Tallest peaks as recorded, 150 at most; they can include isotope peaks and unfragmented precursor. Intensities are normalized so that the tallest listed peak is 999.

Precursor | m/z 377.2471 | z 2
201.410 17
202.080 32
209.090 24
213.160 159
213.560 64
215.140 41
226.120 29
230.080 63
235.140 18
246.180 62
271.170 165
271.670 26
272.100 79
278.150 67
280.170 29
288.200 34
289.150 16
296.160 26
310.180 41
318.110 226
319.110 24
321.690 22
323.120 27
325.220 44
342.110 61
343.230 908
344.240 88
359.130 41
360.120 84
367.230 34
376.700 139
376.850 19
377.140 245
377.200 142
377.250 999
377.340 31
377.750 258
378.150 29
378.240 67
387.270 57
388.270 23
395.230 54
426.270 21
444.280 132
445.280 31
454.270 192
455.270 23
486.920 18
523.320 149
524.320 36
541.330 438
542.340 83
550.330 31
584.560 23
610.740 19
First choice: IVPTPVK
ID confidence: 95%
Other contenders: none found
Precursor error: +0.0 ppm
Matched intensity: 40%
Bonds covered: 4 of 6
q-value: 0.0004
Protein: Hydroxymethylglutaryl-CoA lyase, mitochondrial (Hmgcl, P97519)
Location: 50-56
Protein's organism: Rattus norvegicus
Precursor neutral mass: 752.480 Da
Cleavage: one end was not made by the enzyme
Order taken from the database: I1-V2, V6-K7
Matched peaks: y2 +VK 246.18, y3 +P 343.23, y4 +T 444.28, y5 +P 541.33, y5++ 271.17, b2 +IV 213.16, y3-H2O 325.22, y4-H2O 426.27, y5-H2O 523.32, int. PTP-H2O 278.15, int. PTP 296.16, int. VPTP 395.23, y5++ iso1 271.67, y4 iso1 445.28, y5-H2O iso1 524.32

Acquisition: Organism(s): Rattus norvegicus. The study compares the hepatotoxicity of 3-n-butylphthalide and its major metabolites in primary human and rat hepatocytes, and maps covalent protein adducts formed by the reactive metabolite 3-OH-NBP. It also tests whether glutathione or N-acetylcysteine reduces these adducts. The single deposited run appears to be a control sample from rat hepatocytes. Proteins were cut into peptides with trypsin. MS instrument: Q Exactive HF-X.